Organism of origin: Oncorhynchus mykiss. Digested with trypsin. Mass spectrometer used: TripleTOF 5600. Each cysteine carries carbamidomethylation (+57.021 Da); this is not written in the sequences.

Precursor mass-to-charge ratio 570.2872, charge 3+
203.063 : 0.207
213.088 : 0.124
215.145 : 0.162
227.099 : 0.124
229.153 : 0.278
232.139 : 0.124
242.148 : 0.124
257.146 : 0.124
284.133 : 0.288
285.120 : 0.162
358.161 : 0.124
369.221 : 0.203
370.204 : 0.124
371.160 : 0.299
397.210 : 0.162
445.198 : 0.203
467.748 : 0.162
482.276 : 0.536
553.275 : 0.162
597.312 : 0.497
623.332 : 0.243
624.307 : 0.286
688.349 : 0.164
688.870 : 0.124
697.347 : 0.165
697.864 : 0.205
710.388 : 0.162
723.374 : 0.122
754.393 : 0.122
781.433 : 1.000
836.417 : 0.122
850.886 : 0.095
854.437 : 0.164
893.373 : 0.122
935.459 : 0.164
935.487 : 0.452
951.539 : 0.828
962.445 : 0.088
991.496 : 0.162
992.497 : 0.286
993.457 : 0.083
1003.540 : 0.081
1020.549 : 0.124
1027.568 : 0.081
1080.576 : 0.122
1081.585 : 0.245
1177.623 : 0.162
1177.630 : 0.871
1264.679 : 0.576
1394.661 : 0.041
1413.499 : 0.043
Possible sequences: {"SDLESPEGIAIDHLGR": 0.99}
Modified residues: none
Monoisotopic mass: 1707.8428 Da
Source protein: Nidogen 1 (nid1a, A0A8C7NN62)
Position in protein: 984-999
Observed mass: 1707.840 Da
Annotation:
203.063 → b2
232.139 → y2
242.148 → GIA internal
358.161 → DLE internal
397.210 → PEGI internal
445.198 → b4
482.276 → y4
597.312 → y5
688.349 → y13-H2O(2+)
697.347 → y13(2+)
710.388 → y6
781.433 → y7
951.539 → y9
1080.576 → y10
1177.630 → y11
1264.679 → y12